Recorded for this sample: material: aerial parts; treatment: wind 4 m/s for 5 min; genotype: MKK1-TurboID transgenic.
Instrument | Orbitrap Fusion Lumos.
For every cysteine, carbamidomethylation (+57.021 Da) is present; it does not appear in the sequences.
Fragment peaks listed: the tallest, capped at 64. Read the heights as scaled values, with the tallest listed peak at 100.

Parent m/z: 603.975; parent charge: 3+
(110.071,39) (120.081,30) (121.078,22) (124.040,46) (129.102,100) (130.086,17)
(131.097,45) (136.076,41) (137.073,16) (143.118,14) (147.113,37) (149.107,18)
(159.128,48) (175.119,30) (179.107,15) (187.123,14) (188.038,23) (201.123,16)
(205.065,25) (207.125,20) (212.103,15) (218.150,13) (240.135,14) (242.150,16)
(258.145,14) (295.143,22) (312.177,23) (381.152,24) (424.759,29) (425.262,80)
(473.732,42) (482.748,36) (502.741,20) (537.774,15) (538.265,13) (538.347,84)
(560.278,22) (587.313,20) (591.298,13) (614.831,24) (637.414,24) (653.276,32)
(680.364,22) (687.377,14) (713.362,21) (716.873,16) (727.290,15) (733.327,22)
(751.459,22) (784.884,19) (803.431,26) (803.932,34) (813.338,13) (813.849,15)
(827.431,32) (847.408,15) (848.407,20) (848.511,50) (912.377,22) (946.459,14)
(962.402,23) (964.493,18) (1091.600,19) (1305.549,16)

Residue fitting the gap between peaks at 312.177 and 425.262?
Taking the difference yields 113.085, in agreement with leucine or isoleucine (L/I), residue mass 113.084.

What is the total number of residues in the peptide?
15 residues long.

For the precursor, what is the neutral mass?
It comes to 1808.903 Da, via (m/z − 1.00728) × 3.

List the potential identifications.
GM[Oxidation]TYLHNEPNVIIHR - 0.99

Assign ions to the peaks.
538.347 = y4, 425.262 = y3, 848.511 = y7, 136.076 = immonium Y, 110.071 = immonium H, 803.932 = y13++ 13C, 175.119 = y1, 424.759 = y7++, 803.431 = y13++, 205.065 = b2, 614.831 = y10++, 381.152 = int HNE, 637.414 = y5, 312.177 = y2, 962.402 = b8, 751.459 = y6, 1091.600 = y9

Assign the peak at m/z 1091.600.
The ion y9 accounts for m/z 1091.600: the last 9 residues (NEPNVIIHR), charge 1+.